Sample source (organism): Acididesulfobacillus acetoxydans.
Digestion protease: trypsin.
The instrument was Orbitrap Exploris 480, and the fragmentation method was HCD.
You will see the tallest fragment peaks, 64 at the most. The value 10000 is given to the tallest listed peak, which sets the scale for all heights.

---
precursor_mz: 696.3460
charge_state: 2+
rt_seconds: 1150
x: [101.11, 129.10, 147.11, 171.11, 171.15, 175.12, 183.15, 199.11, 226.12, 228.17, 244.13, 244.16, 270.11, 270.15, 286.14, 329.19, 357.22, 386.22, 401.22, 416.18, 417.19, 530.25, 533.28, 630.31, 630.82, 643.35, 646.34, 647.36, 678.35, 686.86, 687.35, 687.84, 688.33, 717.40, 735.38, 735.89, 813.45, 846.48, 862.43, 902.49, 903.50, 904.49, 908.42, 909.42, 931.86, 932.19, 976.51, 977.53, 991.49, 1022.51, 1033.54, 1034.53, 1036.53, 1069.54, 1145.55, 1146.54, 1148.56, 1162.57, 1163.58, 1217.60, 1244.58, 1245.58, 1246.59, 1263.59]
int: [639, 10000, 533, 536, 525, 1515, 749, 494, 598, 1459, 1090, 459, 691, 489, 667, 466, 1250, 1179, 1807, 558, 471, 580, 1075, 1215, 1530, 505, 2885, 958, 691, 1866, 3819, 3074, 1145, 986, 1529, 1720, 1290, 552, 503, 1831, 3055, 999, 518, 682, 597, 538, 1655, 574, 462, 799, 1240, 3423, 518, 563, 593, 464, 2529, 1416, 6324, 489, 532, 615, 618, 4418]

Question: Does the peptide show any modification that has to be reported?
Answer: Modified: yes (deamidation on N2).

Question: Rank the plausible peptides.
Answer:
1) KN(deam)GDYGLLEPER: 0.99

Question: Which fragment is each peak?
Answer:
175.12 → y(1)+
401.22 → y(3)+
530.25 → y(4)+
643.35 → y(5)+
813.45 → y(7)+
976.51 → y(8)+
1148.56 → y(10)+
1263.59 → y(11)+
244.13 → b(2)+
416.18 → b(4)+
862.43 → b(8)+
991.49 → b(9)+
1245.58 → y(11)-H2O+
226.12 → b(2)-H2O+
101.11 → a(1)+
687.35 → prec-H2O++
687.84 → prec-NH3++
1246.59 → y(11)-H2O+ iso1

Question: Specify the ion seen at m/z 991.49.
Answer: Assignment for m/z 991.49: b(9)+, i.e. the first 9 residues (KNGDYGLLE), charge 1+.

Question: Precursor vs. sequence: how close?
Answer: The expected m/z is 696.3437, making the error +3.3 ppm.